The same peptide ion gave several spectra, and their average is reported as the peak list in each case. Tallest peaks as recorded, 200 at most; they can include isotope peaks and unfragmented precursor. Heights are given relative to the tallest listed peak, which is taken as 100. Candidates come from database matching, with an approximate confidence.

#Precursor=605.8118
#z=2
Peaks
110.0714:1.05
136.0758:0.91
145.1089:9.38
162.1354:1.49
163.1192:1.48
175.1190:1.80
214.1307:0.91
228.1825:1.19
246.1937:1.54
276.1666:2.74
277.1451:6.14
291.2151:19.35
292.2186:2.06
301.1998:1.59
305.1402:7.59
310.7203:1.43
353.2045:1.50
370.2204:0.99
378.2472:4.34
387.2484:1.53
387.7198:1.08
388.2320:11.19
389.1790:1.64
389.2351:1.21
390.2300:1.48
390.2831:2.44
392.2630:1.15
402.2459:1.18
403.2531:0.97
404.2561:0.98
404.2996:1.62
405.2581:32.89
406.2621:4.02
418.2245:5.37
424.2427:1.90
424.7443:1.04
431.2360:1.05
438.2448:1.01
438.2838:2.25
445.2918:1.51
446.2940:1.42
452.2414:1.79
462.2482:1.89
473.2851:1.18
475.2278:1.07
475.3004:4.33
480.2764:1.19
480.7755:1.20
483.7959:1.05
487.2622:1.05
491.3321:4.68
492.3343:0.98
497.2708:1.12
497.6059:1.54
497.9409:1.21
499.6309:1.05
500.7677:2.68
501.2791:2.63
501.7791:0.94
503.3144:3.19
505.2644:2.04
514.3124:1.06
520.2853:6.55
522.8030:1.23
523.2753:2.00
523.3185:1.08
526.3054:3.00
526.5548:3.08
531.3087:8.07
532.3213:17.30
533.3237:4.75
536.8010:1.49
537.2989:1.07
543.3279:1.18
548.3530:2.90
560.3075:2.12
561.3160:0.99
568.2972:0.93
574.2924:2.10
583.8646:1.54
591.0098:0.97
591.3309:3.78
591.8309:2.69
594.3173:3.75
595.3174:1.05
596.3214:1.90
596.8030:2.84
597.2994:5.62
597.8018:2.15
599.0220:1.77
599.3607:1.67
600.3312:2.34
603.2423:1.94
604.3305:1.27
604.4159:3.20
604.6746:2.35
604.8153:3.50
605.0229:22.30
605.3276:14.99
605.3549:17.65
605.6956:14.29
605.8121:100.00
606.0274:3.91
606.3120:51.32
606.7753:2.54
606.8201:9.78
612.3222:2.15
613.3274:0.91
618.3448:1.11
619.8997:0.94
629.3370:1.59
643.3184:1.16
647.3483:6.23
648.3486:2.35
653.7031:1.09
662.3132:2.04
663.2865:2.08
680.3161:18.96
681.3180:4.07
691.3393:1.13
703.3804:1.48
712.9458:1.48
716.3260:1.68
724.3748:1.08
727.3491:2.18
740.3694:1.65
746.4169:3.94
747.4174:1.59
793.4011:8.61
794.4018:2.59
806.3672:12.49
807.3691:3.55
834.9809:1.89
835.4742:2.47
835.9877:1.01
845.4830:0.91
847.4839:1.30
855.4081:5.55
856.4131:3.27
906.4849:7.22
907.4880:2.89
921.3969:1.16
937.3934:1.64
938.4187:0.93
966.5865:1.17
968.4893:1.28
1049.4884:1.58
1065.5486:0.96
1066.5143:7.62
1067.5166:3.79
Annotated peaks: 605.8121 = prec^2; 606.3120 = prec^2 M+1; 405.2581 = y2; 291.2151 = y1; 680.3161 = y4; 806.3672 = b5; 388.2320 = y2-NH3; 606.8201 = prec^2 M+2; 145.1089 = intact tag; 793.4011 = y5; 531.3087 = b3; 305.1402 = b1; 906.4849 = y6; 520.2853 = y3; 277.1451 = a1; 597.2994 = prec-NH3^2; 418.2245 = b2; 681.3180 = y4 M+1; 406.2621 = y2 M+1; 807.3691 = b5 M+1; 503.3144 = a3; 907.4880 = y6 M+1; 596.8030 = prec-H2O^2; 794.4018 = y5 M+1; 597.8018 = prec-NH3^2 M+1; 663.2865 = y4-NH3; 292.2186 = y1 M+1; 662.3132 = y4-H2O; 387.2484 = y2-H2O; 390.2300 = a2; 389.2351 = y2-NH3 M+1; 691.3393 = b4
Best match: [iTRAQ4plex]-C[Carbamidomethyl]LIC[Carbamidomethyl]DNK[iTRAQ4plex]
Confidence: 99%
Modified residues: an iTRAQ 4-plex tag on the N-terminus, carbamidomethylation on C1, carbamidomethylation on C4 and an iTRAQ 4-plex tag on K7
Calculated mass: 1209.6089 Da
Matched intensity: 54%

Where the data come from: Sample origin: Plasmodium falciparum. The technique used to fragment the peptides was HCD.